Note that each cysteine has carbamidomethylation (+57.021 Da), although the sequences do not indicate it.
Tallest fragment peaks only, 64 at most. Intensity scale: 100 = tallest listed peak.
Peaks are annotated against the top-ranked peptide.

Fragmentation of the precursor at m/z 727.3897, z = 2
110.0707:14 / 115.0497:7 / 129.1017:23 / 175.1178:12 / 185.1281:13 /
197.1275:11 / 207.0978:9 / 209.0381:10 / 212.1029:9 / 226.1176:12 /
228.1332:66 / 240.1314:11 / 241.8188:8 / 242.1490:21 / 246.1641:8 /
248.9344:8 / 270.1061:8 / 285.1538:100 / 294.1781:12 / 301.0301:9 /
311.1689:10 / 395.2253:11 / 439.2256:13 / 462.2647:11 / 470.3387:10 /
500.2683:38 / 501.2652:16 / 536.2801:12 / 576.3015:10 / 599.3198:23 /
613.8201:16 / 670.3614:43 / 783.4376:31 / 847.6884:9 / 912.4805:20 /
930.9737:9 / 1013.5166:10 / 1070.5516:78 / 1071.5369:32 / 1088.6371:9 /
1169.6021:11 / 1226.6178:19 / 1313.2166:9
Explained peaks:
110.0707: imm. H
115.0497: b1
175.1178: y1
185.1281: int LA
228.1332: b2
285.1538: b3
462.2647: y4
576.3015: y11-H2O++
599.3198: y5
613.8201: y12++
670.3614: y6
783.4376: y7
912.4805: y8
1013.5166: y9
1070.5516: y10
1169.6021: y11
Candidate: [Carbamyl]-ALGVGTELAHSSIR [80%]
Precursor neutral mass: 1452.765 Da

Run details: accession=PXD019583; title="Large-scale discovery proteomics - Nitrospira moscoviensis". The analysed material came from Nitrospira moscoviensis. The sample: run type: fraction series; strain: M-1; genome: NZ_CP011801.1; material: cells; medium: NOB mineral salts medium with nitrite; setting: membrane bioreactor, steady state; extract: soluble protein fraction, high pH reversed-phase fractionated; fraction: high pH fraction 5. The proteins underwent trypsin digestion. For these measurements the instrument was Q Exactive.